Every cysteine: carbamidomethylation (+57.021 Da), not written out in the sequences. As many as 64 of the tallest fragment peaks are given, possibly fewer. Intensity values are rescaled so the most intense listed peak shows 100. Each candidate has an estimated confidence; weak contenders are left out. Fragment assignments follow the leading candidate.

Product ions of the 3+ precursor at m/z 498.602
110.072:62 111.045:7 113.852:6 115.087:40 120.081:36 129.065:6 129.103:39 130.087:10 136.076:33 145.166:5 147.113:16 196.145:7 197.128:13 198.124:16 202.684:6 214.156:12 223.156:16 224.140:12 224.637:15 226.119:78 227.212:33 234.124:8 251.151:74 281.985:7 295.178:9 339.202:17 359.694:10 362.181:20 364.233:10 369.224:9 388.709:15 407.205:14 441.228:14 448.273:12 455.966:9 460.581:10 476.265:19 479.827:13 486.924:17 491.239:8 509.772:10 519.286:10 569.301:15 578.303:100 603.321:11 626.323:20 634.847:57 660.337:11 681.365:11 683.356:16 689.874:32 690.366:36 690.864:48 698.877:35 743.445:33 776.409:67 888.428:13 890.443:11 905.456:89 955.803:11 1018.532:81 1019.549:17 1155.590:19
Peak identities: {"y1": 147.113, "y5": 776.409, "y5++": 388.709, "y6": 905.456, "y7": 1018.532, "y7++": 509.772, "y8": 1155.590, "y8++": 578.303, "y9++": 634.847, "y10++": 698.877, "b2": 226.119, "b3": 339.202, "b4": 476.265, "b5++": 295.178, "b6++": 359.694, "b7++": 441.228, "b8++": 519.286, "y1-H2O": 129.103, "y1-NH3": 130.087, "y6-NH3": 888.428, "y8-H2O++": 569.301, "y9-NH3++": 626.323, "y10-H2O++": 689.874, "y10-NH3++": 690.366, "b8-H2O": 1019.549, "a2": 198.124, "int. LH-CO": 223.156, "int. LH": 251.151, "int. LHL": 364.233, "Imm-H": 110.072, "Imm-F": 120.081, "Imm-Y": 136.076, "y10-NH3++ isotope": 690.864}
Putative peptide: PQLHLEYRFYK (confident)
PTMs: none; Calculated monoisotopic mass: 1492.7827 Da; Share of listed intensity explained: 74%; Backbone bonds with an ion: 9 of 10; Neutral mass: 1492.784 Da

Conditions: The sample was obtained from Homo sapiens. Precursors were fragmented using HCD.